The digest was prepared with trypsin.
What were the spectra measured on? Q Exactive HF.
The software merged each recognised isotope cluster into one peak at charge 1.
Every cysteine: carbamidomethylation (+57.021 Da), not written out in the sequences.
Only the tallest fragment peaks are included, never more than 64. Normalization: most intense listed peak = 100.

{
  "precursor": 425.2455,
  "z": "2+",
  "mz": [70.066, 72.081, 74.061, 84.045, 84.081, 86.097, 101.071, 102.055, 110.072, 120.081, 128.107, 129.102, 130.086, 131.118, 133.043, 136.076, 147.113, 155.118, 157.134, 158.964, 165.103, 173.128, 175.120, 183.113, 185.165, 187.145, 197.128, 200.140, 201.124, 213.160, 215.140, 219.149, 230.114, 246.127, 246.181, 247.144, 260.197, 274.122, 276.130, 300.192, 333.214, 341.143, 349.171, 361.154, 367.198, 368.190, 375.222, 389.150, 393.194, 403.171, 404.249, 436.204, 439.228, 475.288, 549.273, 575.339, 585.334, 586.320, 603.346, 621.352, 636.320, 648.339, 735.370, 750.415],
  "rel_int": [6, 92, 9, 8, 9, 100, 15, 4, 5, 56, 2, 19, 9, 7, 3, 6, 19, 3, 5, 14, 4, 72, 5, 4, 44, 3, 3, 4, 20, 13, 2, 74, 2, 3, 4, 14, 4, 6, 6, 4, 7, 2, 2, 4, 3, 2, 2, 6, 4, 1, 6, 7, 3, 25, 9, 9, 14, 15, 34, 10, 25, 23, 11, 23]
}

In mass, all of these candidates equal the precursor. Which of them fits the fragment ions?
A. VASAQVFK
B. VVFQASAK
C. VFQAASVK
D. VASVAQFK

VFQAASVK (C). b and y ions matched to peaks: 2 for A, 2 for B, 8 for C and 3 for D.

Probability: 0.99
Ion assignments:
- Imm-V, 72.081
- Imm-Q-17, 84.045
- Imm-K-17, 84.081
- Imm-Q, 101.071
- Imm-F, 120.081
- y1-18, 129.102
- y1-17, 130.086
- y1, 147.113
- a2, 219.149
- internal AAS, 230.114
- y2, 246.181
- b2, 247.144
- y3, 333.214
- y7-17^2+, 367.198
- y4, 404.249
- y5, 475.288
- y6-18, 585.334
- y6-17, 586.320
- y6, 603.346
- y7, 750.415